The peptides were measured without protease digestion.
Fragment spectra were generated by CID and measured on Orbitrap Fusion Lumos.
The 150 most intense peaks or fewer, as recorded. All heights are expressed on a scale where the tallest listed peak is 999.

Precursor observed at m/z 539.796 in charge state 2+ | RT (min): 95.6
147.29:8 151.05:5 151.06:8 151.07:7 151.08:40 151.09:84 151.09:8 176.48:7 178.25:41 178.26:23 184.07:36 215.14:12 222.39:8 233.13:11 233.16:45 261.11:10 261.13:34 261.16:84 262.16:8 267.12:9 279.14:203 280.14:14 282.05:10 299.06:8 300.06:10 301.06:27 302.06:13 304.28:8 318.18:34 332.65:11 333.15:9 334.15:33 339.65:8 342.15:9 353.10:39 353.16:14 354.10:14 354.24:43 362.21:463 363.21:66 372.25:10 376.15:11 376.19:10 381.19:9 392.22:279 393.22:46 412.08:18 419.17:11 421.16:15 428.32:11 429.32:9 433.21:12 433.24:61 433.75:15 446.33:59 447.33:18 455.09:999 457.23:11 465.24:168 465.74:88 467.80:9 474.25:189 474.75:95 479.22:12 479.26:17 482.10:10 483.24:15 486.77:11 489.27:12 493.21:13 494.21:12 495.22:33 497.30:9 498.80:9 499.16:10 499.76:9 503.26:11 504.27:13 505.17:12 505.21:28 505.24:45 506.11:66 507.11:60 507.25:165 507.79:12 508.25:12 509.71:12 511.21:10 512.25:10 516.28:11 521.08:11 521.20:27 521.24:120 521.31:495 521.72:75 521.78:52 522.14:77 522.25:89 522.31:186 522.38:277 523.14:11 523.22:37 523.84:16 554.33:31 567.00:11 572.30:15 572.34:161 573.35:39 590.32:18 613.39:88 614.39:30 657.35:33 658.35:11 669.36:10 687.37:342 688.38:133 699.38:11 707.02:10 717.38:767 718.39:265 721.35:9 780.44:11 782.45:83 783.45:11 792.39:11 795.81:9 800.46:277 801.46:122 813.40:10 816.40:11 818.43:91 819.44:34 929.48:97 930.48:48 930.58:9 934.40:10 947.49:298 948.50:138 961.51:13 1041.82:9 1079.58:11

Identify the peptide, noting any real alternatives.
* FLTPLDIM(+15.99)L (prob. 99%)

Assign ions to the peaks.
279.14 y2 +M(+15.99)L; 392.22 y3 +I; 507.25 y4 +D; 717.38 y6 +PL; 818.43 y7 +T; 261.16 b2 +FL; 362.21 b3 +T; 572.34 b5 +PL; 687.37 b6 +D; 800.46 b7 +I; 947.49 b8 +M(+15.99); 215.14 y2-CH4SO; 261.13 y2-H2O; 699.38 y6-H2O; 554.33 b5-H2O; 669.36 b6-H2O; 782.45 b7-H2O; 929.48 b8-H2O; 233.16 a2; 376.15 int(DIM(+15.99)); 262.16 b2 iso1; 280.14 y2 iso1; 363.21 b3 iso1; 393.22 y3 iso1; 508.25 y4 iso1; 573.35 b5 iso1; 688.38 b6 iso1; 718.39 y6 iso1; 783.45 b7-H2O iso1; 801.46 b7 iso1; 819.44 y7 iso1; 930.48 b8-H2O iso1; 948.50 b8 iso1

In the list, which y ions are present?
y2, y3, y4, y6 and y7.

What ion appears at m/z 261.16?
Ion b2 is the peak at m/z 261.16: the first 2 residues (FL), charge 1+.

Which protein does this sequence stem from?
3',5'-cyclic-AMP phosphodiesterase 7B (PDE7B, Q9NP56), residues 197 to 205.